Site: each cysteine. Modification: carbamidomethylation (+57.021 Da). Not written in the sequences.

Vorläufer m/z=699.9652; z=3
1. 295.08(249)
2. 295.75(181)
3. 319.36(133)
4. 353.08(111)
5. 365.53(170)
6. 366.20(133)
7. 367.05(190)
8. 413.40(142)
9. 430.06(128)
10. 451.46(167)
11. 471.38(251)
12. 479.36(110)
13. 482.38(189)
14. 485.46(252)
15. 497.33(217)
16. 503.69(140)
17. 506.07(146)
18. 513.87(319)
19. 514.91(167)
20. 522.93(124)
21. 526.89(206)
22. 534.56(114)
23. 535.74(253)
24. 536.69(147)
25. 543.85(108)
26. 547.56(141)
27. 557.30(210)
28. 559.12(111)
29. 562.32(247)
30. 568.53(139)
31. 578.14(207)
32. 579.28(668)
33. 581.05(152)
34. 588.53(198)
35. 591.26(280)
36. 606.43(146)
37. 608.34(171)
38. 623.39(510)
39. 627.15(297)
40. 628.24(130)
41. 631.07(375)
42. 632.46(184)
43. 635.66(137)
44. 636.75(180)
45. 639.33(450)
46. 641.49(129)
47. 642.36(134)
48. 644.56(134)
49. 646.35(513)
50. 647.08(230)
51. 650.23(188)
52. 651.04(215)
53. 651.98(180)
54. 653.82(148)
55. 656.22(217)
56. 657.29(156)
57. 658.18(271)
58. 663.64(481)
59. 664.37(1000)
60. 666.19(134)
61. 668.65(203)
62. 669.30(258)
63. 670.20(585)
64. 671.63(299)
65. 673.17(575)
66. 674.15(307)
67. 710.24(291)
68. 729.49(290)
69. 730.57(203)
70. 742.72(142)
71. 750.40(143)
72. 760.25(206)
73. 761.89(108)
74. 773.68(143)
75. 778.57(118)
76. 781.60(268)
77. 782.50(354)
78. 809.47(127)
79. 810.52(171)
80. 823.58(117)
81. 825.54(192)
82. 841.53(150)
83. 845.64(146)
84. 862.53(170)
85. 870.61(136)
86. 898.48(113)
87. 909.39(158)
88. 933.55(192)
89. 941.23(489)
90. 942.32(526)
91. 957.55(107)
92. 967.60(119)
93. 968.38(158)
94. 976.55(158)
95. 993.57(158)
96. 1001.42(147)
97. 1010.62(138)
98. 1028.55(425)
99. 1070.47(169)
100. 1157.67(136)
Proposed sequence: KCCFSGCGLSCTTPYTAK (confident)
Theoretical neutral mass: 2096.8788 Da
Precursor error: -2.4 ppm
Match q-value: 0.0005
Protein match: WAP four-disulfide core domain 2 (WFDC2, A0A8V0YTD7)
Residues: 171-188
Order not shown by the fragments: K1-C3, F4-G8, S10-C11, T12-P14, T16-K18
Ions assigned:
579.28  y5 or b10^2
941.23  b16^2 or y8
1028.55  y9
781.60  y7
535.74  b9^2
825.54  y15^2
482.38  y4
1070.47  b9
976.55  b17^2 or y17-H2O^2
319.36  y3
479.36  b8^2

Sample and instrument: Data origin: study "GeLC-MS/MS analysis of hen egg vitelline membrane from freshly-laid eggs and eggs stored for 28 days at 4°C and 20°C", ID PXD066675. Sample origin: Gallus gallus. Protease for the digest: trypsin. Instrument used: LTQ Orbitrap Velos. The fragment scans are low resolution (about ±0.5 m/z).